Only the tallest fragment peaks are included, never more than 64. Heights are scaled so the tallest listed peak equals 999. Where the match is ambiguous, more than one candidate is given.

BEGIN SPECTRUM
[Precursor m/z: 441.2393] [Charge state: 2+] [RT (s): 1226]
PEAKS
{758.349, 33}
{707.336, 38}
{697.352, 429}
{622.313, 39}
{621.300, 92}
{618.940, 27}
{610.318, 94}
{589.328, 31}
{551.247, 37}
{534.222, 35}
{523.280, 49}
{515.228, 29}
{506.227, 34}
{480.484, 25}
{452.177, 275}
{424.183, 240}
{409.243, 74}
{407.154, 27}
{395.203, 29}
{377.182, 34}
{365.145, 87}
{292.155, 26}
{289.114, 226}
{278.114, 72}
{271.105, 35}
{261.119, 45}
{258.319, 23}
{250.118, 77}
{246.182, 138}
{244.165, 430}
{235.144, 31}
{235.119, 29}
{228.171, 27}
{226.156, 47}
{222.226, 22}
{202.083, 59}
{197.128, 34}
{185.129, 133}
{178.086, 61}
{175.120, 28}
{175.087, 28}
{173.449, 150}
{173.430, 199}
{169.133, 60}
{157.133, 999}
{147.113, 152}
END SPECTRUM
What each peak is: y1 = 147.113 | a2 = 157.133 | b2 = 185.129 | int(SN) = 202.083 | y2-18 = 228.171 | a3 = 244.165 | y2 = 246.182 | int(NY-28) = 250.118 | int(SSN-18) = 271.105 | int(NY) = 278.114 | int(SSN) = 289.114 | int(SNY) = 365.145 | int(NYV) = 377.182 | y3 = 409.243 | int(SSNY) = 452.177 | y4 = 523.280 | y5 = 610.318 | y6 = 697.352
Candidate sequences: {"ALSSNYVK": "firm, 99%"}
PTMs: none
Chemical formula: C39H64N10O13
Precursor neutral mass: 880.464 Da
Order not shown by the fragments: A1-L2

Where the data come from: The sample is from Clostridioides difficile 630. Sample details: strain: 630; material: cell lysate; extract: RNA-bait pull-down eluate (streptavidin beads). Digest: trypsin. Run on Orbitrap Fusion, fragmented with HCD.